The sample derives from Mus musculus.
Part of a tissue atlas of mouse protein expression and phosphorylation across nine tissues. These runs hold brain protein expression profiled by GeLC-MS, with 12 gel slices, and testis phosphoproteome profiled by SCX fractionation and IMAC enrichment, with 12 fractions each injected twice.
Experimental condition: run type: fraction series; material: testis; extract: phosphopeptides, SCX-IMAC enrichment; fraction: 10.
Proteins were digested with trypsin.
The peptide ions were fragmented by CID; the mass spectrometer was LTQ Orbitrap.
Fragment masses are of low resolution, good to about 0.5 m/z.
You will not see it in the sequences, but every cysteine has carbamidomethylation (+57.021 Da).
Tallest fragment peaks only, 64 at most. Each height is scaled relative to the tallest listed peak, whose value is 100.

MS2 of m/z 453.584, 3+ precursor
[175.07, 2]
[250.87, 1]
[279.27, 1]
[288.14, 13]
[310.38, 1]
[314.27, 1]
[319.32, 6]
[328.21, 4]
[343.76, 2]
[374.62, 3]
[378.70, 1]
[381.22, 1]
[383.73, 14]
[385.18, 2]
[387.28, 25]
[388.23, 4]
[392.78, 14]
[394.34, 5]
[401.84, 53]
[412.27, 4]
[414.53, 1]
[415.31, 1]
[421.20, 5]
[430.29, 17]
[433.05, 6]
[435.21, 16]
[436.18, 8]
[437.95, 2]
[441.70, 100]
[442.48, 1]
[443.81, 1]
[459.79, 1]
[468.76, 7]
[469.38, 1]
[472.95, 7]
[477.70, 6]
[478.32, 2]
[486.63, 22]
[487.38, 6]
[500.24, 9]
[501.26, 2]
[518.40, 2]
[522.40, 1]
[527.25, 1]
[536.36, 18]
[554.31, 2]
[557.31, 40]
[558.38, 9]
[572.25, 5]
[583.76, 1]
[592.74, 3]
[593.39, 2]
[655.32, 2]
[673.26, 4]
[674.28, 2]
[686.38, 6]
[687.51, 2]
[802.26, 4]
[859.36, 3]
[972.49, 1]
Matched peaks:
  175.07 y(1)
  288.14 y(2)
  328.21 b(7)-H2O++
  387.28 y(3)
  388.23 y(3) M+1
  392.78 b(8)-H2O++
  394.34 y(7)++
  401.84 b(8)++
  430.29 b(9)++
  477.70 b(10)-H2O++
  486.63 b(10)++
  500.24 y(4)
  501.26 y(4) M+1
  536.36 b(11)++
  557.31 y(5)
  558.38 y(5) M+1
  572.25 b(6)
  592.74 b(12)++
  655.32 b(7)-H2O
  673.26 b(7)
  674.28 b(7) M+1
  686.38 y(6)
  687.51 y(6) M+1
  802.26 b(8)
  859.36 b(9)
Interpretation: PRGSSSTEGLVLR (confidence 0.99)
Elemental formula: C56H99N19O20
Calculated mass: 1357.7314 Da
Termini: one end was not made by the enzyme